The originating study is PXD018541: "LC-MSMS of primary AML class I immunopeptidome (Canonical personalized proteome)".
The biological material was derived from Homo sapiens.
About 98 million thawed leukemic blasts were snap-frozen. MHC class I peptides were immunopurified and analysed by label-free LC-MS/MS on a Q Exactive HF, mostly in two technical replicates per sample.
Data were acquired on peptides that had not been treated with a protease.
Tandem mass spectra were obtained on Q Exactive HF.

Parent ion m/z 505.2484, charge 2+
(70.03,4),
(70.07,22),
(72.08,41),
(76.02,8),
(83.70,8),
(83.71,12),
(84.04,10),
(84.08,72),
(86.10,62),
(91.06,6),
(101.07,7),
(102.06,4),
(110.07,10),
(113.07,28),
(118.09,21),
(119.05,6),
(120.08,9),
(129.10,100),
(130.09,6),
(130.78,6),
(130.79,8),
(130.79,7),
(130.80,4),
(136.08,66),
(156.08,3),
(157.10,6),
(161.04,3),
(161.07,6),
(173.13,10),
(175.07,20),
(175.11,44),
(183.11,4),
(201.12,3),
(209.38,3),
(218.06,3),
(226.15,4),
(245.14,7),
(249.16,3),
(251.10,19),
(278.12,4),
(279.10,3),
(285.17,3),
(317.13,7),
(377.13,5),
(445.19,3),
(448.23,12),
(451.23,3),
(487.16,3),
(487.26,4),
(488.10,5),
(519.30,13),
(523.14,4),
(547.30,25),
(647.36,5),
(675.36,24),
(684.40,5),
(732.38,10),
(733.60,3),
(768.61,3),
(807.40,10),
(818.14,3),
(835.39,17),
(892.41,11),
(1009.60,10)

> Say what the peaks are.
y1 +V 118.09 | y2 +G 175.11 | y3 +C 278.12 | b2 +RQ 285.17 | b3 +Y 448.23 | b4 +V 547.30 | b5 +Q 675.36 | b6 +G 732.38 | b7 +C 835.39 | b8 +G 892.41 | y2-18 157.10 | y4-18 317.13 | a4 519.30 | a5 647.36 | a7 807.40 | GCG internal 218.06 | V immonium 72.08 | Q-17 immonium 84.04 | Q immonium 101.07 | Y immonium 136.08

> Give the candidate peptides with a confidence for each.
* RQYVQGCGV [high]

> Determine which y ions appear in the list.
y1, y2 and y3.